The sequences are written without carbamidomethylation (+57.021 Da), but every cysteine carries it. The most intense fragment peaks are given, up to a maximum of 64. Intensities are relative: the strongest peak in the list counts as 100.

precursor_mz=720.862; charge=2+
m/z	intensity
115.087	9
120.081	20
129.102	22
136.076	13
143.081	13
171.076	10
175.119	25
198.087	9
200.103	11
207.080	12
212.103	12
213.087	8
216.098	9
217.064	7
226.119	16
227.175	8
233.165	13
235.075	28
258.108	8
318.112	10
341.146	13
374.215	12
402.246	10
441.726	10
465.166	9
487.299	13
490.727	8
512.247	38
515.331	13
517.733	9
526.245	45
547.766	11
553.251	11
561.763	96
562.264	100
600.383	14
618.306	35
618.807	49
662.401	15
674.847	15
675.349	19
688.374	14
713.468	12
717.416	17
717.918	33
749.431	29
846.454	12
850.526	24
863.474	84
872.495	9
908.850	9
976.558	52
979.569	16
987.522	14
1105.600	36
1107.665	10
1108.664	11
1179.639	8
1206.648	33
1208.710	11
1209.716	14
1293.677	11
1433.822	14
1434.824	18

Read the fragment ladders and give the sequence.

Precursor m/z = 720.862, charge = 2+, neutral mass = 1439.709 Da.

y ladder, read from the C-terminal end, beginning with water plus a proton (19.018):
y1 175.119: +156.101 = R
y3 402.246: +227.127 = possibly A + R, or L/I + N, or Q + V (order not shown)
y4 515.331: +113.085 = L/I
y5 662.401: +147.070 = F
y6 749.431: +87.030 = S
y7 863.474: +114.043 = N
y8 976.558: +113.084 = L/I
y9 1105.600: +129.042 = E
y10 1206.648: +101.048 = T
y11 1293.677: +87.029 = S
Gap between the last y ion and the whole peptide (MH+): 147.04 = M(+15.99)

b-ion series, N-terminus onward, starting at 1.007 (a proton):
b2 235.075: +234.068 = possibly M(+15.99) + S (order not shown)
b4 465.166: +230.091 = possibly E + T, or M + V (order not shown)

Reading, N- to C-terminus: M[Oxidation]STELNSFL<gap 227.127>R (unresolved stretches are given as masses). L is written for L/I.

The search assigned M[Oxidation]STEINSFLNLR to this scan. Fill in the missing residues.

227.127 Da is NL, whose residues add up to 227.127.
Peptide mass: 1439.708 Da (calculated).

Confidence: high
Explained peaks: imm. F at 120.081; b2-CH4SO at 171.076; y1 at 175.119; a2 at 207.080; b2-H2O at 217.064; b2 at 235.075; b3-H2O at 318.112; y3 at 402.246; b4 at 465.166; y4 at 515.331; y5 at 662.401; y6 at 749.431; y7-NH3 at 846.454; y7 at 863.474; y8 at 976.558; y9 at 1105.600; y10 at 1206.648; y11 at 1293.677